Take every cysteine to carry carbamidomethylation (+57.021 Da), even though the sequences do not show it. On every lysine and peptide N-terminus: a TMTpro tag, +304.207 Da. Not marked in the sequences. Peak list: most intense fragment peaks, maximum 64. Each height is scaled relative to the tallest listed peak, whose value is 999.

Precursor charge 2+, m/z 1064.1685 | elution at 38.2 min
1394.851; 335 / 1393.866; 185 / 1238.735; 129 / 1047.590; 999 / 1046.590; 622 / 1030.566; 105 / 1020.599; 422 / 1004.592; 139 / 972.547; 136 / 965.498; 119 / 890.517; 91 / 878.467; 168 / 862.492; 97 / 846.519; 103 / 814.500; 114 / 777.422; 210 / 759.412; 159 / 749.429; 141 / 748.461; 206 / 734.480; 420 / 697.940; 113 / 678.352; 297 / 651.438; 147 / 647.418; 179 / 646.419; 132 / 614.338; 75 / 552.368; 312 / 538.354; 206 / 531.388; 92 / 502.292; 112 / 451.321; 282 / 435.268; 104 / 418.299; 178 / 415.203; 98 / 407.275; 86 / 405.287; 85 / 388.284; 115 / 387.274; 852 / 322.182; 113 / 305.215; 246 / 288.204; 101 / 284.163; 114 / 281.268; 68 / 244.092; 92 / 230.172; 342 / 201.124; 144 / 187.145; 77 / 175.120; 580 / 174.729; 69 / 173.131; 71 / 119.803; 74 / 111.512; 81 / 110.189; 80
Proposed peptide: LIDTVKDPVSK [99%]
Mods: only the fixed ones | Calculated mass: 2126.3132 Da | Precursor error: +4.3 ppm | Cleavages seen: 7 of 10 | Protein match: Casein kinase II subunit alpha' (Csnk2a2, O54833) | Position in protein: 98-108 | Measured neutral mass: 2126.322 Da
Annotation: 305.22 tag ion, 418.30 b1, 451.32 y1, 531.39 b2, 538.35 y2, 646.42 b3, 734.48 y4, 846.52 b5, 1393.87 b7

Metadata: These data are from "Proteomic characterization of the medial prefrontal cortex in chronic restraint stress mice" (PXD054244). Material from Mus musculus was analysed. Experimental condition: material: medial prefrontal cortex. Protease used: trypsin. The instrument was Orbitrap Fusion Lumos.